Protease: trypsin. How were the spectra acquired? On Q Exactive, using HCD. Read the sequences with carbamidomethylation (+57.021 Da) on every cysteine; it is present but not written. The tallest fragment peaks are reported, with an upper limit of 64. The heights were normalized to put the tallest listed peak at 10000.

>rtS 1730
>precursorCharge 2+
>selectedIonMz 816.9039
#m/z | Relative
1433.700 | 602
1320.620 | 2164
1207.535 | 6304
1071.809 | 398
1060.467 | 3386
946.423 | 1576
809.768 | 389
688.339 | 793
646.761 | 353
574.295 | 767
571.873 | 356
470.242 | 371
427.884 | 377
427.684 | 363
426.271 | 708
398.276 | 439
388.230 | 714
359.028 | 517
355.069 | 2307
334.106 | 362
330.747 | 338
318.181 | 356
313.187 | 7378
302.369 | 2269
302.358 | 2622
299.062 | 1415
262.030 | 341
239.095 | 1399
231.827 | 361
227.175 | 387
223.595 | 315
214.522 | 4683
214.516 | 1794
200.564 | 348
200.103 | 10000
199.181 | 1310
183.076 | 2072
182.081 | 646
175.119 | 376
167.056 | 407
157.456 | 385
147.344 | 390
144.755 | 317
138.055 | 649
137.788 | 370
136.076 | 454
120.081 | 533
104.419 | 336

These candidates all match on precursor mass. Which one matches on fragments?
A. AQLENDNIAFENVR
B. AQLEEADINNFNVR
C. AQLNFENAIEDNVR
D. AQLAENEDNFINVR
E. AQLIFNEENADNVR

E: AQLIFNEENADNVR.

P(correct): 99%
Assigned peaks: 175.119: y1, 388.230: y3, 574.295: y5, 688.339: y6, 946.423: y8, 1060.467: y9, 1207.535: y10, 1320.620: y11, 1433.700: y12, 200.103: b2, 313.187: b3, 426.271: b4, 183.076: b2-NH3, 398.276: a4, 199.181: int(LI-CO), 227.175: int(LI), 120.081: imm(F)